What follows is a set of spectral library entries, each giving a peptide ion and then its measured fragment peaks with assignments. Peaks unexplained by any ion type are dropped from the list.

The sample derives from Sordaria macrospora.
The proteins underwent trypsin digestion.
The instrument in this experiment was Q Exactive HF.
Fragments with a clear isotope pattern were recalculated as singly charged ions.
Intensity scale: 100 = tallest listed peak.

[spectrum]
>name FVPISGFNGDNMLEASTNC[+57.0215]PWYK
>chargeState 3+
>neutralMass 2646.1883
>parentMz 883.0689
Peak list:
183.150,61.96 "PI-CO internal"
197.129,2.80 "VP internal"
201.124,7.78 "IS internal"
211.145,24.50 "PI internal"
215.140,17.10 "LE-CO internal"
217.136,7.54 "ML-CO internal"
219.150,73.68 "a2"
243.134,31.76 "LE internal"
245.131,3.60 "ML internal"
247.145,38.84 "b2"
256.145,15.27 "PW-CO internal"
275.081,7.17 "NC[+57.0215] internal"
280.165,4.64 "PIS-H2O internal"
284.140,28.49 "PW internal"
292.167,4.13 "y2-H2O"
298.175,22.79 "PIS internal"
310.177,42.75 "y2"
344.197,11.70 "b3"
355.197,3.27 "PISG internal"
359.173,3.97 "NML internal"
374.174,2.74 "MLE internal"
401.142,2.75 "NGDN internal"
444.170,8.50 "C[+57.0215]PW internal"
447.202,12.29 "PWY internal"
457.283,3.26 "b4"
496.253,4.82 "y3"
502.263,8.45 "PISGF internal"
593.310,100.00 "y4"
753.340,30.10 "y5"
867.376,32.23 "y6"
968.432,29.81 "y7"
1055.456,48.80 "y8"
1126.497,47.78 "y9"
1148.538,7.95 "b11"
1237.521,4.18 "y10-H2O"
1255.542,26.83 "y10"
1262.537,3.68 "b12-NH3"
1279.579,7.17 "b12"
Confidence: 99%

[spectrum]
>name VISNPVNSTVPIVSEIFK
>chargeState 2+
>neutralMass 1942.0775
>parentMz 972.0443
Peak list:
147.113,10.26 "y1"
169.134,42.80 "PV-CO internal"
183.149,14.21 "PI-CO internal"
185.165,64.21 "a2"
186.123,9.21 "VN-CO internal"
197.129,21.79 "PV internal"
201.124,6.64 "IS internal"
202.083,19.53 "SN internal"
211.146,13.79 "PI internal"
212.103,5.91 "NP internal"
213.161,41.63 "b2"
214.118,6.85 "VN internal"
282.182,11.50 "b3-H2O"
294.181,17.32 "y2"
299.135,7.68 "SNP internal"
300.191,8.42 "b3"
310.212,16.21 "VPI internal"
311.172,35.25 "NPV internal"
396.226,11.15 "b4-H2O"
397.209,3.00 "b4-NH3"
398.206,14.31 "SNPV internal"
407.265,8.53 "y3"
409.282,5.06 "VPIV internal"
414.234,7.19 "b4"
494.258,6.26 "b5-NH3"
526.283,7.84 "PIVSE internal"
536.306,5.75 "y4"
593.333,4.59 "b6-NH3"
623.341,21.24 "y5"
722.407,9.09 "y6"
932.547,100.00 "y8"
1031.626,10.50 "y9"
1132.669,11.33 "y10"
1219.687,21.66 "y11"
1333.735,25.05 "y12"
1529.846,13.77 "y14"
Confidence: 99%